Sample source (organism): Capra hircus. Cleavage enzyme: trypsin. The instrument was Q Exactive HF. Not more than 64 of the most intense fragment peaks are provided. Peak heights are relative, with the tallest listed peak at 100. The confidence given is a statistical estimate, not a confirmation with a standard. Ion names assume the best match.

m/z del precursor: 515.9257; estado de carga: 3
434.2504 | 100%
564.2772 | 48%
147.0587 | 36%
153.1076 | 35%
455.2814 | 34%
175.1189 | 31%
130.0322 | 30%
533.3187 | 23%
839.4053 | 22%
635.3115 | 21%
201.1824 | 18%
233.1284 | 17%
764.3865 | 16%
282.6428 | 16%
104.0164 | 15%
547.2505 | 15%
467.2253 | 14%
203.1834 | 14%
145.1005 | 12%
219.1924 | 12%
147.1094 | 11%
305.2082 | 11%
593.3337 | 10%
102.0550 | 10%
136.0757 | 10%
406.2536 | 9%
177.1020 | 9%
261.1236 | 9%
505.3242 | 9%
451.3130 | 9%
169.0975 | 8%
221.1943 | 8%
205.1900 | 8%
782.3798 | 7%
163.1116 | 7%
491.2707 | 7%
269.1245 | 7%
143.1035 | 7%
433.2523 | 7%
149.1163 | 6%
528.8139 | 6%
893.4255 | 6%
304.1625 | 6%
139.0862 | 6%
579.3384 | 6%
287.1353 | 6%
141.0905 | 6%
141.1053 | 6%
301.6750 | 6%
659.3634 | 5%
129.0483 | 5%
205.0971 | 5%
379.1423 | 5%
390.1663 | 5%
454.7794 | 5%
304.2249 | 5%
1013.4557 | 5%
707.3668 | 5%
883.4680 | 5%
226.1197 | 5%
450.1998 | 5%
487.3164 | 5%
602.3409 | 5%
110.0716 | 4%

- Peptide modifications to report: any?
  Yes, the peptide carries an iTRAQ 8-plex tag on the N-terminus and propionamide on C3.

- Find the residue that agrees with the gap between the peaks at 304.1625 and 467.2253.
  They sit 163.0628 apart, and that matches tyrosine (Y) (residue mass 163.0633).

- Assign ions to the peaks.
  175.1189: y1
304.1625: y2
467.2253: y3
564.2772: y4
282.6428: y4^2
635.3115: y5
782.3798: y6
839.4053: y7
1013.4557: y8
434.2504: b1
533.3187: b2
707.3668: b3
764.3865: b4
287.1353: y2-NH3
450.1998: y3-NH3
547.2505: y4-NH3
406.2536: a1
505.3242: a2
169.0975: int(AP)
177.1020: int(GF-CO)
205.0971: int(GF)
233.1284: int(PY-CO)
261.1236: int(PY)
379.1423: int(C(pam)GF)
390.1663: int(PYE)
102.0550: Imm-E
136.0757: Imm-Y

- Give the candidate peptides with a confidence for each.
  (itraq8)-EVC(pam)GFAPYER 90%

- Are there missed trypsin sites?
  There are none.

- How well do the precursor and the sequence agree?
  Expected m/z 515.9273; deviation -3.1 ppm.